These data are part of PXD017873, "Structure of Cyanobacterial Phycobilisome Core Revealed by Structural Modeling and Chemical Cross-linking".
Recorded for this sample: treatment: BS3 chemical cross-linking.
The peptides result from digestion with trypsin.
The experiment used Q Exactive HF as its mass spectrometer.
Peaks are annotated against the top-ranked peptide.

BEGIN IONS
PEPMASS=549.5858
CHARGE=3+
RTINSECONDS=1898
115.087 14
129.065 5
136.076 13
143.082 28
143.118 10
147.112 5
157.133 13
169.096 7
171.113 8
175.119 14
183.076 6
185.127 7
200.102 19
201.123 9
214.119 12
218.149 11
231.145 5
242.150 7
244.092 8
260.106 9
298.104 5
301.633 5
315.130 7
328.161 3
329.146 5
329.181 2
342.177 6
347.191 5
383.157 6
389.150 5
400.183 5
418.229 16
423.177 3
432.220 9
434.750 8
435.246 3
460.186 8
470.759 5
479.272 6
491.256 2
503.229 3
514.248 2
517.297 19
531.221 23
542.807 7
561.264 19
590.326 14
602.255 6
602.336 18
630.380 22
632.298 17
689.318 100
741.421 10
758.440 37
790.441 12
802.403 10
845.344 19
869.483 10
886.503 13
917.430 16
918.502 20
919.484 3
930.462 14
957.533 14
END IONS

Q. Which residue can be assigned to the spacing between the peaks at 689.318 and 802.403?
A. That is a gap of 113.085, so it matches leucine or isoleucine (L/I) (residue mass 113.084).

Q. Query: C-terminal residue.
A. Arginine [R].

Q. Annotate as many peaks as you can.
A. 175.119 y1 +R, 432.220 y3 +QE, 561.264 y4 +E, 632.298 y5 +A, 689.318 y6 +G, 802.403 y7 +L, 917.430 y8 +D, 260.106 b2 +MQ, 389.150 b3 +E, 460.186 b4 +A, 531.221 b5 +A, 602.255 b6 +A, 845.344 b8 +QD, 514.248 y9-H2O++, 503.229 a5, 214.119 int. AAA, 242.150 int. LGA, 315.130 int. AQD, 329.146 int. QEA, 342.177 int. AAAQ, 400.183 int. QEAA

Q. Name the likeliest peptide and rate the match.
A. MQEAAAQDLGAEQER (confidence 0.99)

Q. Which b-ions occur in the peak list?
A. b2, b3, b4, b5, b6 and b8.